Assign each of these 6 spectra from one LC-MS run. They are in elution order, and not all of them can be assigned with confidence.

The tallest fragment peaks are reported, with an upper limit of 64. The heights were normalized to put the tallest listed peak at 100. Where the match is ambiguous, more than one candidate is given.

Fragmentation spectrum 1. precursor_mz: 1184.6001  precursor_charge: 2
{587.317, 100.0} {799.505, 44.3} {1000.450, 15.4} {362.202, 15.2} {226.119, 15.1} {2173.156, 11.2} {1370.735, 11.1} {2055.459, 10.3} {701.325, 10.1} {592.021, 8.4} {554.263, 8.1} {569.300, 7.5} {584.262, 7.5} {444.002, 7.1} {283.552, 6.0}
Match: SQ(+0.98)TVHFQGNPVTVANSIPQAGSK (toss-up, 55%) or another sequence or form (toss-up, 45%)
Annotated peaks: {"PQ internal": 226.119, "y4": 362.202, "b5": 554.263, "y6-H2O": 569.300, "y6": 587.317, "b6": 701.325, "b9": 1000.450}

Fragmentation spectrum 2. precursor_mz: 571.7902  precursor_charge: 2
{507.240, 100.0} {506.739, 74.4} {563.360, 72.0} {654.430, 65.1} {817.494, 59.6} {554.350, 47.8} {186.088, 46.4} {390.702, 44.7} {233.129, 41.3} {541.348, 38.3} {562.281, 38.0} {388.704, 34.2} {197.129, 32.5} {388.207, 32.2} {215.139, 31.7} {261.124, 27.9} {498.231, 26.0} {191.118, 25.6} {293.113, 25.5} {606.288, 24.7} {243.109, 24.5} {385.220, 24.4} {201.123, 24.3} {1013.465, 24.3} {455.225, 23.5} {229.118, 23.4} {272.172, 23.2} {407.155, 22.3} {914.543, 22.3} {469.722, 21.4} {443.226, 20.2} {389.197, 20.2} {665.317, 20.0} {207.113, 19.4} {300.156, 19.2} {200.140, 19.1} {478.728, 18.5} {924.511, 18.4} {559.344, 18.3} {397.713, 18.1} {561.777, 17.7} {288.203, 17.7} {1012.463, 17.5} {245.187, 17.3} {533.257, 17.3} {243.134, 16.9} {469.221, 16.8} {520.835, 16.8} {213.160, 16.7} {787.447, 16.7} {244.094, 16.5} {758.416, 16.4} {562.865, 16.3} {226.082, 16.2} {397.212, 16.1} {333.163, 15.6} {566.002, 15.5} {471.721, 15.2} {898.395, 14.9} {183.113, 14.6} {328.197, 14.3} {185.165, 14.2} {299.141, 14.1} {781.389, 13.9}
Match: AKQDYYEIL (toss-up, 60%) or another sequence or form (toss-up, 40%)
Annotated peaks: {"b2-NH3": 183.113, "b2": 200.140, "y2": 245.187, "b3": 328.197, "b4": 443.226, "b5": 606.288, "b7": 898.395}

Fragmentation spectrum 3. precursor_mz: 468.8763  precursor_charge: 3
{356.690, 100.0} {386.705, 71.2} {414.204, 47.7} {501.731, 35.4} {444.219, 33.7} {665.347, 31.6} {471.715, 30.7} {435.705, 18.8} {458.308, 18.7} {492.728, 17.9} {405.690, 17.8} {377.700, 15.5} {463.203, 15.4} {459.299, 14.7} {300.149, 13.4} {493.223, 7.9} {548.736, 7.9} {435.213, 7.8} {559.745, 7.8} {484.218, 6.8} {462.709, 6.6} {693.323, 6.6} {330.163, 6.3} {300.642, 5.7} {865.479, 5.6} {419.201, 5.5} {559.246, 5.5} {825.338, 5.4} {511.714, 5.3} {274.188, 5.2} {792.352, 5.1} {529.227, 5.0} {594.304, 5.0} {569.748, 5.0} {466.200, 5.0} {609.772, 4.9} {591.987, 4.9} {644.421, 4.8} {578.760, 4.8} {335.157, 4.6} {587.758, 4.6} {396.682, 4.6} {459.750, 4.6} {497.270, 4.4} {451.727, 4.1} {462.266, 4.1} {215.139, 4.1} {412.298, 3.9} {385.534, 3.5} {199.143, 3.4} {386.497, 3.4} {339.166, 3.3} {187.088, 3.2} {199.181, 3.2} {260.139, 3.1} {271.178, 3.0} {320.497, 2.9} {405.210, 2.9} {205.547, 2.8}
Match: unidentified

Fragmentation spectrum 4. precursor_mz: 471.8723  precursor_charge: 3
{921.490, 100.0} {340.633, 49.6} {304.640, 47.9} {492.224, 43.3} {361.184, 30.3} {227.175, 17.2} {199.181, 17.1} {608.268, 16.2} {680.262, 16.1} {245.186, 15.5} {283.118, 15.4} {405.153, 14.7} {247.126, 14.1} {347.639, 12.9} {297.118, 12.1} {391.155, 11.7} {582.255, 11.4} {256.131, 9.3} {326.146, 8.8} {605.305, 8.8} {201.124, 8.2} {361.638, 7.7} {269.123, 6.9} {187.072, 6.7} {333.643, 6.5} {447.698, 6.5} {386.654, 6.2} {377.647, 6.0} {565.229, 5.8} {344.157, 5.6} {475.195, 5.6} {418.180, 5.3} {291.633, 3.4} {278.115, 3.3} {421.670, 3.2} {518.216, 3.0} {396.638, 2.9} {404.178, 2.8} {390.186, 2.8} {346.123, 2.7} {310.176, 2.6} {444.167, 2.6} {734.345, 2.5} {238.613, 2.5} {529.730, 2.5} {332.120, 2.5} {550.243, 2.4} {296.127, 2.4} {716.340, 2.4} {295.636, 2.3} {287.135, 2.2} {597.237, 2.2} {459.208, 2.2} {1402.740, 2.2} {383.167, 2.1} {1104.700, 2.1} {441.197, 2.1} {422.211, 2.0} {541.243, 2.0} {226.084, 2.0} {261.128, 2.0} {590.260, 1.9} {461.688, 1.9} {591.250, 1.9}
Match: DAQVLDELMGER, carrying a calcium ion in place of two protons (+37.947 Da) at an undetermined site (very likely, 90%)
Annotated peaks: {"b2": 187.072, "a3": 287.135, "b3-H2O": 297.118, "y3-NH3": 344.157, "y3": 361.184, "y7++": 444.167, "y4-NH3": 475.195, "y4": 492.224, "y9-H2O++": 541.243, "y9++": 550.243, "y5": 605.305, "b6": 680.262, "y6-H2O": 716.340, "y6": 734.345}

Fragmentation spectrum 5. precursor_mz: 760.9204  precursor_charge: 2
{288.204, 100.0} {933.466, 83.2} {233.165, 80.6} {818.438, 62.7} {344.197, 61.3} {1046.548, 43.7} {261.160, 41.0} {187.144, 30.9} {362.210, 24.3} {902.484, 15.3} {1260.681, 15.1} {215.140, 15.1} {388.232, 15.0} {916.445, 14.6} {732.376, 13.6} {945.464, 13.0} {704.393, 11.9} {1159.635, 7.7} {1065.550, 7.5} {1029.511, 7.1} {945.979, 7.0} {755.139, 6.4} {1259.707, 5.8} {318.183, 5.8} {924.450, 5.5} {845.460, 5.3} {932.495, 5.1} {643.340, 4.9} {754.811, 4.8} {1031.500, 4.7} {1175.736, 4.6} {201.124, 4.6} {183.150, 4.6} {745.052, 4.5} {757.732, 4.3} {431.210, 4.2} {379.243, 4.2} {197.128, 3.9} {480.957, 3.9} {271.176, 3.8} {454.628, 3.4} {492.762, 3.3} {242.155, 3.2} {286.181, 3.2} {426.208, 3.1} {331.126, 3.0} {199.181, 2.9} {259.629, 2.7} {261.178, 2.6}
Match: FITIIN(+0.98)NTLSDIR (near certain, 98%)
Precursor mass error: +1.1 ppm
Share of listed intensity explained: 77%
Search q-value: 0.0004
Annotated peaks: {"IT-CO internal": 187.144, "IT-H2O internal": 197.128, "LS internal": 201.124, "IT internal": 215.140, "a2": 233.165, "b2": 261.160, "y2-NH3": 271.176, "y2": 288.204, "N(+0.98)NT internal": 331.126, "b3-H2O": 344.197, "b3": 362.210, "y6": 704.393, "y7": 818.438, "y8-NH3": 916.445, "y8": 933.466, "y9": 1046.548, "y10": 1159.635, "y11": 1260.681}

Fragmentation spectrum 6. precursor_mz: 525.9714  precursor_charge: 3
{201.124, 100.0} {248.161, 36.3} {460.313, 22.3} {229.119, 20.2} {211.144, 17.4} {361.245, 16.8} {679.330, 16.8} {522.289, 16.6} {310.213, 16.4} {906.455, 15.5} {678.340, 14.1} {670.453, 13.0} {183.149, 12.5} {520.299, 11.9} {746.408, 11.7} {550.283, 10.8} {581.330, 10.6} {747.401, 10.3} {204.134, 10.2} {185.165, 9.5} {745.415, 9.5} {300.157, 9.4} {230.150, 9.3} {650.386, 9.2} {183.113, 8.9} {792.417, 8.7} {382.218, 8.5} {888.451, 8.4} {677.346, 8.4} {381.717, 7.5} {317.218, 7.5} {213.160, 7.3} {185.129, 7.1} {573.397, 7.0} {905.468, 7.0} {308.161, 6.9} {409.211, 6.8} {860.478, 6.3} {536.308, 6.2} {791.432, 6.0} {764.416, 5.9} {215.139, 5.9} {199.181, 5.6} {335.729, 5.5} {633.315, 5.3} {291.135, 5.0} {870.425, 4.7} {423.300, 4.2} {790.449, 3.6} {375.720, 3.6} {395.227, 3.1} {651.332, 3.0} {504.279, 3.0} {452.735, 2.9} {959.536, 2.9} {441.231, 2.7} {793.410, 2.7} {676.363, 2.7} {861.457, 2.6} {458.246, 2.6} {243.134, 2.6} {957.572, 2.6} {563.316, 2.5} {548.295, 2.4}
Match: DLALIEINPLVITK + an aluminium ion in place of three protons (+23.958 Da) (site open) (very likely, 90%)
Annotated peaks: {"PL-CO internal": 183.149, "LA internal": 185.129, "LV-CO internal": 185.165, "a2": 201.124, "PL internal": 211.144, "LV internal": 213.160, "IT internal": 215.139, "b2": 229.119, "y2-H2O": 230.150, "y2": 248.161, "b3": 300.157, "PLV internal": 310.213, "y6++": 335.729, "y3": 361.245, "b4-H2O": 395.227, "PLVI internal": 423.300, "y4": 460.313, "precursor-NH3+++": 520.299, "y5": 573.397, "a6": 651.332, "y6": 670.453, "b6": 679.330, "a7": 764.416, "b7": 792.417, "b8-H2O": 888.451, "b8": 906.455}

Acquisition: The sample: organism: Escherichia coli prey with Bdellovibrio bacteriovorus predator; strain: B. bacteriovorus HD100 Δbd0875 on E. coli S17-1; material: empty bdelloplasts enriched by Percoll gradient; genotype: predator deletion of bd0875 (MIDAS adhesin). The enzyme used for digestion was trypsin. Instrument: Q Exactive, HCD.